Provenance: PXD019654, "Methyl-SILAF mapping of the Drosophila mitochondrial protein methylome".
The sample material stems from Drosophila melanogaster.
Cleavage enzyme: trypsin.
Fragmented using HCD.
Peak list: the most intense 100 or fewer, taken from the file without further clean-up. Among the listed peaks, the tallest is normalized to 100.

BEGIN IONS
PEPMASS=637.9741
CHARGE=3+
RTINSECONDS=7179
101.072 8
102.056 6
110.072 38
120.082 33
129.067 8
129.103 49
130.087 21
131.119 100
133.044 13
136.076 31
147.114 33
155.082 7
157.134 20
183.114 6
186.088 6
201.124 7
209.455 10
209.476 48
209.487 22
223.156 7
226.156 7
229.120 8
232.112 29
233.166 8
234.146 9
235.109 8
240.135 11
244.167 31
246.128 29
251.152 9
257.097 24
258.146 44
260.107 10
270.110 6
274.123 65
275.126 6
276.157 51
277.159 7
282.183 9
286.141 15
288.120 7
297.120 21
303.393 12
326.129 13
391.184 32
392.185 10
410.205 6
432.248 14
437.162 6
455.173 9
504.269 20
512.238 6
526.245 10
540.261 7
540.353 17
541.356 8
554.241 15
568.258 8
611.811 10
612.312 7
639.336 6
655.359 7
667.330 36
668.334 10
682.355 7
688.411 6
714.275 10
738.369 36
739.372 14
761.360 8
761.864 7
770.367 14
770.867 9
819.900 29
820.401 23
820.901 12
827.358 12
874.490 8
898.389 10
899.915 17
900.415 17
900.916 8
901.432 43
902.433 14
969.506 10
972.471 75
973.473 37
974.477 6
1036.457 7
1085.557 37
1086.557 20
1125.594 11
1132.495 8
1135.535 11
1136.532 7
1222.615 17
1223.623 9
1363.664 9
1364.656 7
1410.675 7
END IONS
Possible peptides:
- LC[Carbamidomethyl]VEGMHLAYAYLDEK: secure
Theoretical neutral mass: 1910.8907 Da; Mass error: +5.1 ppm; From protein: L-2-hydroxyglutarate dehydrogenase, mitochondrial (L2HGDH, Q9VJ28)
Marked peaks: 147.114: y1; 276.157: y2; 391.184: y3; 504.269: y4; 667.330: y5; 738.369: y6; 901.432: y7; 972.471: y8; 1085.557: y9; 1222.615: y10; 611.811: y10^2; 1410.675: y12; 770.367: y13^2; 819.900: y14^2; 899.915: y15^2; 274.123: b2; 827.358: b7; 129.103: y1-H2O; 130.087: y1-NH3; 258.146: y2-H2O; 246.128: a2; 201.124: int(VE-CO); 223.156: int(HL-CO); 229.120: int(VE); 232.112: int(C[Carbamidomethyl]V-CO); 235.109: int(AY); 251.152: int(HL); 260.107: int(C[Carbamidomethyl]V); 286.141: int(VEG); 326.129: int(GMH); 392.185: int(YLD); 455.173: int(EGMH); 102.056: immonium E; 110.072: immonium H; 133.044: immonium C(cam); 136.076: immonium Y; 275.126: b2+i; 277.159: y2+i; 612.312: y10^2+i; 668.334: y5+i; 739.372: y6+i; 770.867: y13^2+i; 820.401: y14^2+i; 820.901: y14^2+2i; 900.415: y15^2+i; 900.916: y15^2+2i; 902.433: y7+i; 973.473: y8+i; 974.477: y8+2i; 1086.557: y9+i; 1223.623: y10+i